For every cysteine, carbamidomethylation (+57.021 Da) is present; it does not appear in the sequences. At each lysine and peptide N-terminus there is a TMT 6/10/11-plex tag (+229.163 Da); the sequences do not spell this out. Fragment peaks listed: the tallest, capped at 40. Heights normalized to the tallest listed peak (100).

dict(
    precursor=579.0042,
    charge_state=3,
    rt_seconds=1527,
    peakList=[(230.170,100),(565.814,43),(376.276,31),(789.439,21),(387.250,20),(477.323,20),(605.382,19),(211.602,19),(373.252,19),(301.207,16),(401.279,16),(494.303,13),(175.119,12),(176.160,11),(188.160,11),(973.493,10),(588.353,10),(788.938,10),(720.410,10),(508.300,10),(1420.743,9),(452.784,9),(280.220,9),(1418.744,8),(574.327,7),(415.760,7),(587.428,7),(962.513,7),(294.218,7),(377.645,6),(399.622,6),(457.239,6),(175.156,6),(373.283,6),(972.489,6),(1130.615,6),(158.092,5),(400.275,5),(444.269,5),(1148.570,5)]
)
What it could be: {"KGEGGQN(deam)QTK": "very strong"}
Calculated monoisotopic mass: 1733.9880 Da
Backbone bonds with an ion: 8 of 9
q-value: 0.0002
Protein: Ribosome-binding protein 1 (Rrbp1, Q99PL5)
Precursor neutral mass: 1733.991 Da
Residues whose order the peaks leave open: G2-E3
Peak annotations: y1 = 376.276 | y2 = 477.323 | y3 = 605.382 | y4 = 720.410 | y7 = 962.513 | y9 = 1148.570 | b1 = 587.428 | b1 2+ = 294.218 | b3 2+ = 387.250 | b4 2+ = 415.760 | b5 2+ = 444.269 | b6 2+ = 508.300 | b7 = 1130.615 | b7 2+ = 565.814 | y3-NH3 = 588.353 | tag ion = 230.170

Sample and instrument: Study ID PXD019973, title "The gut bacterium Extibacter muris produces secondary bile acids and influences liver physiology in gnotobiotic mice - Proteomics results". The sample comes from Mus musculus. Digestion of the proteins employed trypsin. Data were collected on Q Exactive HF.